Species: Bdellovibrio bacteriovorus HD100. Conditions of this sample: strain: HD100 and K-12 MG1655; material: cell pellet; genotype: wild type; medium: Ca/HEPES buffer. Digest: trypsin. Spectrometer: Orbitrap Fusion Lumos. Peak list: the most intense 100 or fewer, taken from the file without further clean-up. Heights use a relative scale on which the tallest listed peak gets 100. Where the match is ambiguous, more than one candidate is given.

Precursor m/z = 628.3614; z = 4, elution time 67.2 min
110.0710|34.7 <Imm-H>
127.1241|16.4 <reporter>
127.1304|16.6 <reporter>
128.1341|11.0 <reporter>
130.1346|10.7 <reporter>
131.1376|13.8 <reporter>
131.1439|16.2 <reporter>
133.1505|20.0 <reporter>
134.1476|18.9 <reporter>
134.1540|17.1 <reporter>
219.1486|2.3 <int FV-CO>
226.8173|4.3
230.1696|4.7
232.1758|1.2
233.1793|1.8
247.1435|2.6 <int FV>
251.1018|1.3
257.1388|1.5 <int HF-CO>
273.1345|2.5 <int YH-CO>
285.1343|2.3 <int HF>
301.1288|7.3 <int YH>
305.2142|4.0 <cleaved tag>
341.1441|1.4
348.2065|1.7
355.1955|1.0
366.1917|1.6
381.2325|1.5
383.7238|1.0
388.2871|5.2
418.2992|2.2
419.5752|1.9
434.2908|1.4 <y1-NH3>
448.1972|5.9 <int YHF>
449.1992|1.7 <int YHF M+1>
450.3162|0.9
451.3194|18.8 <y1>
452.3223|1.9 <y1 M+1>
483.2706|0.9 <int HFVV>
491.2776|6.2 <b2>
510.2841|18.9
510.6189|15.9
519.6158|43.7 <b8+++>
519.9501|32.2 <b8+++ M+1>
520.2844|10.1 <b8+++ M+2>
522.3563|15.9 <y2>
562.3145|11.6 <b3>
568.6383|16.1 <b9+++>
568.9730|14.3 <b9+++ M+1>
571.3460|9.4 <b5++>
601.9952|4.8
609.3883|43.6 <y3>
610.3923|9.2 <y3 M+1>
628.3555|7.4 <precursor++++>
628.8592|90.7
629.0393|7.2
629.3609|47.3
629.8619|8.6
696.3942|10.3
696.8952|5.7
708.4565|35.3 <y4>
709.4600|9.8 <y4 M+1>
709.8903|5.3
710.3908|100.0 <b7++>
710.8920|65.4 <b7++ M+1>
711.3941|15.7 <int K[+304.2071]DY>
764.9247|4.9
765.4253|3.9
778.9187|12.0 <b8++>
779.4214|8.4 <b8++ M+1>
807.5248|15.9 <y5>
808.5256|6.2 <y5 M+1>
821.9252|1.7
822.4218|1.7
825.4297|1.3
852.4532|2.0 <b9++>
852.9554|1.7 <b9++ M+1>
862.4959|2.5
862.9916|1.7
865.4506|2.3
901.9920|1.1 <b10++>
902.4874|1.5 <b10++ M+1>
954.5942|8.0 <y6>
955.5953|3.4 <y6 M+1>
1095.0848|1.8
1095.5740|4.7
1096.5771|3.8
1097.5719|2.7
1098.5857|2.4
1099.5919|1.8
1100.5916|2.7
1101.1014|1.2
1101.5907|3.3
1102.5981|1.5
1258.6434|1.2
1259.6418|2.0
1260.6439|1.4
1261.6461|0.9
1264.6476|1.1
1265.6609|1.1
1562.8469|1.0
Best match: [+304.2071]-GEAFK[+304.2071]DYHFVVSAK[+304.2071], 99%
Modified residues: a TMTpro tag on the N-terminus, a TMTpro tag on K5 and a TMTpro tag on K14
Intensity explained: 71%
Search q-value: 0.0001
From protein: Uncharacterized protein (Bd2211, Q6ML12)
Observed mass: 2509.416 Da